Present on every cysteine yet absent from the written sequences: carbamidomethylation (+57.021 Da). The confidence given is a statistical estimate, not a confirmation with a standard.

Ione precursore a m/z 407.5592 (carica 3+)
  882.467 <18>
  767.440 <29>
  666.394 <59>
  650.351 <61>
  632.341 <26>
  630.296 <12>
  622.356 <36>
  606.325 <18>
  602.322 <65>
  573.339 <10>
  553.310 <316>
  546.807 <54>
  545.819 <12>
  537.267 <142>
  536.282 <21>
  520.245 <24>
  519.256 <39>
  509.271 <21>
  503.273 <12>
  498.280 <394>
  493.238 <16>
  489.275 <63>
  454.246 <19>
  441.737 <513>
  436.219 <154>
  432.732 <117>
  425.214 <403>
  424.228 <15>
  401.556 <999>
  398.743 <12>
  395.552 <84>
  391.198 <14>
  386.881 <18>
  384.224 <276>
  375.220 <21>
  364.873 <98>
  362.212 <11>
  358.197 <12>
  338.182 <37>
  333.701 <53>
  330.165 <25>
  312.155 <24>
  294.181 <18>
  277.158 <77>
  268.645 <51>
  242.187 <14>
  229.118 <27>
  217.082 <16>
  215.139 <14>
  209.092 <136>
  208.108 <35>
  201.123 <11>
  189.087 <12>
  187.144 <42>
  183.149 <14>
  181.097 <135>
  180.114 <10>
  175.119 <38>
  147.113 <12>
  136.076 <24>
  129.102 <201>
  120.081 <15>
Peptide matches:
#1 QPLDTLKSYR (99%)
Modifications: none | Formula: C54H89N15O17 | Calculated monoisotopic mass: 1219.6561 Da | Bonds covered: 9 of 9 | Order taken from the database: none
Interpreted peaks:
  882.467 <18> y7
  767.440 <29> y6
  666.394 <59> y5
  650.351 <61> b6-18
  632.341 <26> unassigned
  630.296 <12> unassigned
  622.356 <36> unassigned
  606.325 <18> unassigned
  602.322 <65> unassigned
  573.339 <10> unassigned
  553.310 <316> y4
  546.807 <54> y9^2
  545.819 <12> unassigned
  537.267 <142> b5-18
  536.282 <21> y4-17
  520.245 <24> unassigned
  519.256 <39> unassigned
  509.271 <21> unassigned
  503.273 <12> unassigned
  498.280 <394> y8^2
  493.238 <16> unassigned
  489.275 <63> y8-18^2
  454.246 <19> unassigned
  441.737 <513> y7^2
  436.219 <154> b4-18
  432.732 <117> y7-18^2
  425.214 <403> y3
  424.228 <15> unassigned
  401.556 <999> precursor-18^3
  398.743 <12> unassigned
  395.552 <84> unassigned
  391.198 <14> unassigned
  386.881 <18> unassigned
  384.224 <276> y6^2
  375.220 <21> y6-18^2
  364.873 <98> y9^3
  362.212 <11> unassigned
  358.197 <12> unassigned
  338.182 <37> y2
  333.701 <53> y5^2
  330.165 <25> int. LDT
  312.155 <24> int. LDT-18
  294.181 <18> unassigned
  277.158 <77> y4^2
  268.645 <51> y4-17^2
  242.187 <14> int. LK
  229.118 <27> int. LD
  217.082 <16> int. DT
  215.139 <14> int. TL
  209.092 <136> b2-17
  208.108 <35> b2-18
  201.123 <11> int. LD-28
  189.087 <12> int. DT-28
  187.144 <42> int. TL-28
  183.149 <14> unassigned
  181.097 <135> unassigned
  180.114 <10> unassigned
  175.119 <38> y1
  147.113 <12> unassigned
  136.076 <24> imm Y
  129.102 <201> unassigned
  120.081 <15> unassigned

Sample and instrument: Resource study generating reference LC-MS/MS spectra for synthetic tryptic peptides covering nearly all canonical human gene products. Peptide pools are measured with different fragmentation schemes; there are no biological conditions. The sample: run type: standard. Fragmented by HCD. Source: synthetic peptides.